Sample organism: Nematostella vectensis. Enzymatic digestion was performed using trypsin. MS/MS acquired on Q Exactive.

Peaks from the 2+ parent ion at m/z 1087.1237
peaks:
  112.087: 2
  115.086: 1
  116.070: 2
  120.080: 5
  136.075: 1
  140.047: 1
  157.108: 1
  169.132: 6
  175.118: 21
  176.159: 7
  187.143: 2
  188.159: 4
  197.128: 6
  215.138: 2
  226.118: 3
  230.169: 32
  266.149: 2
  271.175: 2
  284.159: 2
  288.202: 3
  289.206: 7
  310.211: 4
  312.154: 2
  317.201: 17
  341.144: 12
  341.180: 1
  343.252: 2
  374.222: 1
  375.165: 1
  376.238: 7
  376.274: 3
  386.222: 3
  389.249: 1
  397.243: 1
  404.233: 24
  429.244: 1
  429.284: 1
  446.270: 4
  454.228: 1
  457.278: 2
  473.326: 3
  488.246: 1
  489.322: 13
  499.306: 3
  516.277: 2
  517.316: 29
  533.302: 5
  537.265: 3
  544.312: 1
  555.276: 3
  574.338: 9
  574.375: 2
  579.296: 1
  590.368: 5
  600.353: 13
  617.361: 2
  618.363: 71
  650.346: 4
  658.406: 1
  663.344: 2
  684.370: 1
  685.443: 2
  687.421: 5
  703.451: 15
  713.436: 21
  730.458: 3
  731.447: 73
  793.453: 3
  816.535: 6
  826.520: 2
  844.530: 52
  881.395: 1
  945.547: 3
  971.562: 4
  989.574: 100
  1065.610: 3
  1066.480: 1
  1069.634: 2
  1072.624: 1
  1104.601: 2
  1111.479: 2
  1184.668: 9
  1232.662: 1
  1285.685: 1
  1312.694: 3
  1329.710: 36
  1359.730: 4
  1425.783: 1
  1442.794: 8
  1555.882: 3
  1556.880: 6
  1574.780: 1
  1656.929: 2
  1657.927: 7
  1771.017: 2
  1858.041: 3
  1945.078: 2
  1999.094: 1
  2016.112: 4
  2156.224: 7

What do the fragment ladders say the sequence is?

With a charge of 2+, the precursor at m/z 1087.1237 amounts to 2172.233 Da as a neutral molecule.

y ladder from the C-terminus, baseline water + proton = 19.018:
y1 175.118: +156.100 = R
y2 288.202: +113.084 = L/I
y3 389.249: +101.047 = T
y4 446.270: +57.021 = G
y5 533.302: +87.032 = S
y7 793.453: +260.151 = a gap consistent with F + L/I
y9 989.574: +196.121 = a gap consistent with P + V
y10 1104.601: +115.027 = D
y11 1232.662: +128.061 = Q
y12 1329.710: +97.048 = P
y13 1442.794: +113.084 = L/I
y14 1555.882: +113.088 = L/I
y15 1656.929: +101.047 = T
Difference between MH+ and the last y ion: 516.31 = a gap consistent with M + R, after taking off the terminal +229.16

b ladder as read from the N-terminus, with a proton (1.007) as the base:
b1 317.201: +316.194 = S with the terminal +229.16
b2 404.233: +87.032 = S
b3 517.316: +113.083 = L/I
b4 618.363: +101.047 = T
b5 731.447: +113.084 = L/I
b6 844.530: +113.083 = L/I
b8 1069.634: +225.104 = a gap consistent with P + Q
b9 1184.668: +115.034 = D

That gives [+229.1629]-SSLTLLPQD(196.121 Da)(260.151 Da)SGTLR; these steps do not settle the rest. I and L are not distinguished.

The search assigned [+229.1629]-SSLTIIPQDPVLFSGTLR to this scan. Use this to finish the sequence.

196.121: PV, 196.121 by calculation
260.151: LF, 260.152 by calculation
The peptide's calculated mass is 2172.236 Da.

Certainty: 99%
Fragment ions: {"immonium R-NH3": 112.09, "immonium F": 120.08, "y1-H2O": 157.11, "int. PV-CO": 169.13, "y1": 175.12, "int. LT-CO": 187.14, "int. PV": 197.13, "int. LT": 215.14, "int. PQ": 226.12, "intact tag": 230.17, "y2-NH3": 271.18, "y2": 288.20, "a1": 289.21, "int. PVL": 310.21, "int. DPV": 312.15, "b1": 317.20, "int. PQD": 341.14, "a2": 376.24, "b2-H2O": 386.22, "y3": 389.25, "b2": 404.23, "y4-NH3": 429.24, "y4": 446.27, "int. IPQD": 454.23, "int. PVLF": 457.28, "a3": 489.32, "b3-H2O": 499.31, "y5-NH3": 516.28, "b3": 517.32, "y5": 533.30, "int. PQDPV": 537.27, "int. PVLFS": 544.31, "a4": 590.37, "b4-H2O": 600.35, "b4": 618.36, "int. PQDPVL": 650.35, "y6-NH3": 663.34, "a5": 703.45, "b5-H2O": 713.44, "b5": 731.45, "y7": 793.45, "a6": 816.54, "b6-H2O": 826.52, "b6": 844.53, "y9-H2O": 971.56, "y9": 989.57, "b8": 1069.63, "y10": 1104.60, "b9": 1184.67, "y11": 1232.66, "y12-NH3": 1312.69, "y12": 1329.71, "y13": 1442.79, "y14": 1555.88, "y15": 1656.93}